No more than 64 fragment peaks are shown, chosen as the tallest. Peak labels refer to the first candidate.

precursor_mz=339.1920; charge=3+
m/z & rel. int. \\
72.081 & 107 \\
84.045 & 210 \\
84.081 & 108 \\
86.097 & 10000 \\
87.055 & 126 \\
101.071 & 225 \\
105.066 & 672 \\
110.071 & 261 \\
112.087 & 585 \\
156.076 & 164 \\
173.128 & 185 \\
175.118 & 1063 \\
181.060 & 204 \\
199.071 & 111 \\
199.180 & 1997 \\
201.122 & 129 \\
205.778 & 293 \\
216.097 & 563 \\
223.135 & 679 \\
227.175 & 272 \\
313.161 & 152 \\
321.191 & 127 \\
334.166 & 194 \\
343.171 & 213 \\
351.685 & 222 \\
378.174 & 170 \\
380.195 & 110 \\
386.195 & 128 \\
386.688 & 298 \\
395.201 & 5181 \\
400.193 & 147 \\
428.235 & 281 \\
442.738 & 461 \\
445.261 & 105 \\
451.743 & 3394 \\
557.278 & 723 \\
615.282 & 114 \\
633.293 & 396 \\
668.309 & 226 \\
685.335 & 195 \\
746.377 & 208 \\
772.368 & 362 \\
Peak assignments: 175.118 = y1 +R | 445.261 = y3 +NR | 223.135 = y3(2+) | 351.685 = y5(2+) +QE | 395.201 = y6(2+) +S | 451.743 = y7(2+) +L | 227.175 = b2 +LL | 428.235 = y3-17 | 557.278 = y4-17 | 685.335 = y5-17 | 343.171 = y5-17(2+) | 772.368 = y6-17 | 386.195 = y6-18(2+) | 386.688 = y6-17(2+) | 442.738 = y7-18(2+) | 199.180 = a2 | 173.128 = int(LS-28) | 201.122 = int(LS) | 216.097 = int(SQ) | 400.193 = int(ENR) | 84.045 = Imm-E-18 | 86.097 = Imm-L/I | 87.055 = Imm-N | 101.071 = Imm-Q | 112.087 = Imm-R-17
Leading candidate: LLSQENRR
Chance of being right: 0.99
Modifications: none
Chemical formula: C41H74N16O14
Calculated monoisotopic mass: 1014.5570 Da
Share of listed intensity explained: 88%
Bond coverage: 5 of 7

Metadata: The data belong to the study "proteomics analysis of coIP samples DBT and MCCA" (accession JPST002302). In terms of species, the sample is from Mus musculus. Experimental condition: genotype: wild type; treatment: IgG control pull-down. Digestion enzyme: trypsin. Acquisition details: instrument Q Exactive, fragmentation HCD.